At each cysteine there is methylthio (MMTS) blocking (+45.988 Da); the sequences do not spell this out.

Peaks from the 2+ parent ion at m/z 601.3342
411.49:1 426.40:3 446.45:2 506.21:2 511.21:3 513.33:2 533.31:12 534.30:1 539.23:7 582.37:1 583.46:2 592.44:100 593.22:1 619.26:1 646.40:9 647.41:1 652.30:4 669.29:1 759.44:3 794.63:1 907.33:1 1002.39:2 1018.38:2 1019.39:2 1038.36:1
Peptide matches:
1. QADQIISWLK	99%
Precursor error: +3.0 ppm
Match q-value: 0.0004
Protein's organism: Bemisia tabaci
Neutral mass: 1200.654 Da
Annotation: 533.31 = y4; 534.30 = y4 iso1; 539.23 = b5-17; 592.44 = p-18^2+; 646.40 = y5; 647.41 = y5 iso1; 652.30 = b6-17; 759.44 = y6

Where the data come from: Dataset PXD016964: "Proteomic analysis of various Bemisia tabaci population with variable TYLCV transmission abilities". Origin (species): Bemisia tabaci. Recorded for this sample: material: whole adult insects; medium: cotton seedlings. Enzyme: trypsin. The peptides were measured on LTQ Orbitrap Velos. Fragment masses are of low resolution, good to about 0.5 m/z.